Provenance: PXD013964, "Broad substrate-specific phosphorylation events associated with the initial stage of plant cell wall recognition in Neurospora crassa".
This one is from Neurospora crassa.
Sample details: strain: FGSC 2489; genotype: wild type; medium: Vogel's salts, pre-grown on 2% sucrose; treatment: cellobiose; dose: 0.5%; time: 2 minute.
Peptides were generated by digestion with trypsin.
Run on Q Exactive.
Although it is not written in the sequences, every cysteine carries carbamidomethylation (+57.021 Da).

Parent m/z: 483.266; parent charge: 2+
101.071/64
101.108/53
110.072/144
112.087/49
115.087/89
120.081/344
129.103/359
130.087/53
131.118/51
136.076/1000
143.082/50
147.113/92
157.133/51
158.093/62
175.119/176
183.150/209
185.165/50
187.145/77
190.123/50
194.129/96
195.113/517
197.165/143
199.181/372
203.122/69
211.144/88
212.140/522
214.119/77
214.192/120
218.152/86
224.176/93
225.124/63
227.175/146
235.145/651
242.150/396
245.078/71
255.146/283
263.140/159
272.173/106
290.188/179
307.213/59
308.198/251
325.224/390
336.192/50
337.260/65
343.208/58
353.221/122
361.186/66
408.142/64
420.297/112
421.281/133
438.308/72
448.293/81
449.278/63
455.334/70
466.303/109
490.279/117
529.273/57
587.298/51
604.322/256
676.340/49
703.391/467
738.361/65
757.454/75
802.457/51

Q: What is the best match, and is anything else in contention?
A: {"YVVNFAPR": "high"}

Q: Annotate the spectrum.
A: 136.076 is immonium Y, 235.145 is a(2), 703.391 is y(6), 120.081 is immonium F, 255.146 is y(2)-NH3, 604.322 is y(5), 175.119 is y(1), 263.140 is b(2), 490.279 is y(4), 272.173 is y(2), 361.186 is VNF internal, 158.093 is y(1)-NH3, 343.208 is y(3), 587.298 is y(5)-NH3, 802.457 is y(7), 112.087 is immonium R-NH3